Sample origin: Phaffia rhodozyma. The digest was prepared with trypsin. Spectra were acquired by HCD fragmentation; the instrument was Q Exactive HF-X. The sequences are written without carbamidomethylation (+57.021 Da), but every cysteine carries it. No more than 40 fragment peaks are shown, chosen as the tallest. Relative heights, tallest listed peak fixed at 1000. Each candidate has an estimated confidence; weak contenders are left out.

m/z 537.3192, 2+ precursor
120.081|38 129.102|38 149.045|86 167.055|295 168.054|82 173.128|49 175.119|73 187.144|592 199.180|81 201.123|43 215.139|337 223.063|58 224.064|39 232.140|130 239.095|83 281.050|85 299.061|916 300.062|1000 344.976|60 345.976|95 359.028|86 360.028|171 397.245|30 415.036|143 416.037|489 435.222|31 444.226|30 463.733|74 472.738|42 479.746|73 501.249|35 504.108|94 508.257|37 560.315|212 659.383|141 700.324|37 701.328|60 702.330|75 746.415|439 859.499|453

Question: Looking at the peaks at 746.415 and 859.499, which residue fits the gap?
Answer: The spacing of 113.084 matches leucine or isoleucine (L/I), whose residue mass is 113.084.

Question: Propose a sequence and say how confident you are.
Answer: {"TLLSVSQAVR": "99%"}

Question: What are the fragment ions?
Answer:
175.119: y1+
187.144: a2+
215.139: b2+
397.245: b4-H2O+
560.315: y5+
659.383: y6+
746.415: y7+
859.499: y8+

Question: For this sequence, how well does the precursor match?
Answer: The mass error is -0.2 ppm, as the calculated m/z is 537.3193.